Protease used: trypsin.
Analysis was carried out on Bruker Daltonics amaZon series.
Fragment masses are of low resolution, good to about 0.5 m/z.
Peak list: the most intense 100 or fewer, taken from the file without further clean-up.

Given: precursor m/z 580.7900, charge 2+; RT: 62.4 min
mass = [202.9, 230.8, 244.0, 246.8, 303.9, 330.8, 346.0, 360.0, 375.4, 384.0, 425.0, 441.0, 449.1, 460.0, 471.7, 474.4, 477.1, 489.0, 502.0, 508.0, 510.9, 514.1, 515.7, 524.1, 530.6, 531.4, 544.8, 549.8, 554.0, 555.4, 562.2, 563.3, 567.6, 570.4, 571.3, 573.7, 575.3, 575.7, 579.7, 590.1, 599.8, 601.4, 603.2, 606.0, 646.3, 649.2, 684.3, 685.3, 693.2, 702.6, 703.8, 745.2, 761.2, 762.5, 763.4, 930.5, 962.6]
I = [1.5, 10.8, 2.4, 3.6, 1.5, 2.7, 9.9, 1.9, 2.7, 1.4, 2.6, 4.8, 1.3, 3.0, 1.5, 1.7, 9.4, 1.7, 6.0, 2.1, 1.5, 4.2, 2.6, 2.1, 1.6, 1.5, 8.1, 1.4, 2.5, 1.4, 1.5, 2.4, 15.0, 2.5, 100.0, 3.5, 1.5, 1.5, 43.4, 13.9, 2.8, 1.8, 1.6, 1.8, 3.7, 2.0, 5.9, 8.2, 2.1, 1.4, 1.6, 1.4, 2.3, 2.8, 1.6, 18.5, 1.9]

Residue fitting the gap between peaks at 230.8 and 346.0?
The gap amounts to 115.2; the matching residue is aspartate (D) at residue mass 115.0.

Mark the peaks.
- 571.3: y5
- 684.3: y6 +I
- 930.5: y8 +DM
- 230.8: b2 +TE
- 346.0: b3 +D
- 477.1: b4 +M
- 590.1: b5 +I

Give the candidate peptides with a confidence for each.
TEDMIPVAER
Match probability: 99%
Next best: nothing close

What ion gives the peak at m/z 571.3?
That peak, m/z 571.3, is y5: the last 5 residues (PVAER), charge 1+.

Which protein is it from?
PycB: pyruvate carboxylase, subunit B (pycB, K0NAT6), residues 46 to 55.

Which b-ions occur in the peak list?
b2, b3, b4 and b5.